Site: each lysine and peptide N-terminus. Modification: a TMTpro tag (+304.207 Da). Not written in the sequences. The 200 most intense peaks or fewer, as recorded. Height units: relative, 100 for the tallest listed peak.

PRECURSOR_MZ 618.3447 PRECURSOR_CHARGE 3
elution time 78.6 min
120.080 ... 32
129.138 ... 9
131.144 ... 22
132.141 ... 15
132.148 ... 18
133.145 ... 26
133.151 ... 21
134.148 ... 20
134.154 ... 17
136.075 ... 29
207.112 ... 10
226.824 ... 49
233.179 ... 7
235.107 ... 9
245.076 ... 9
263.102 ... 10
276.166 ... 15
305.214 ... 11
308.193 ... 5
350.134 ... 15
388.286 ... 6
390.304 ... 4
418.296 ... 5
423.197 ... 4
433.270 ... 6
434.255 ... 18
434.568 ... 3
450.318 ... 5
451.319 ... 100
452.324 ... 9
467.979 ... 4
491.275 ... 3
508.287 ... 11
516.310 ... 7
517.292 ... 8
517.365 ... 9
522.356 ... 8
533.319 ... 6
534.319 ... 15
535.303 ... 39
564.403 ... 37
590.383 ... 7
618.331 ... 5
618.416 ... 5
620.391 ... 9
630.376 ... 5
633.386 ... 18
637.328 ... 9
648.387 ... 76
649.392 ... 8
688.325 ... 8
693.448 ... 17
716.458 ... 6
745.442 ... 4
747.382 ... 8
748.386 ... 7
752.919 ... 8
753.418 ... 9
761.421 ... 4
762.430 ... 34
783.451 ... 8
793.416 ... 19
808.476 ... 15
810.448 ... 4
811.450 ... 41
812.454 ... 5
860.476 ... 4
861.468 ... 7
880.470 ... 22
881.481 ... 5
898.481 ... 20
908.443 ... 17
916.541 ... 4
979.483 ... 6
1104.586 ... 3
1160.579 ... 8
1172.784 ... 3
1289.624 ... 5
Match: ETLYSFDQ[+0.9840]LK (confidence 0.99)
Chemical formula: C73[13C]14H135N13[15N]4O26; Precursor error: +0.4 ppm; Intensity explained: 66%; Bond coverage: 9 of 9; Precursor neutral mass: 1852.012 Da; Order not fixed by the main ion series: none
Annotated peaks:
120.08 → F immonium
129.14 → tag reporter
131.14 → tag reporter
132.14 → tag reporter
132.15 → tag reporter
133.15 → tag reporter
133.15 → tag reporter
134.15 → tag reporter
134.15 → tag reporter
136.08 → Y immonium
207.11 → int SF-28
235.11 → int SF
245.08 → int DQ[+0.9840]
263.10 → int FD
305.21 → cleaved tag
350.13 → int SFD
434.26 → b1
451.32 → y1
452.32 → y1 13C
517.29 → b2-18
535.30 → b2
564.40 → y2
620.39 → a3
630.38 → b3-18
648.39 → b3
649.39 → b3 13C
693.45 → y3
783.45 → a4
808.48 → y4
811.45 → b4
812.45 → b4 13C
880.47 → b5-18
881.48 → b5-18 13C
898.48 → b5
1160.58 → b7
1289.62 → b8

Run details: The protease here was trypsin. Instrument of acquisition: Orbitrap Fusion Lumos.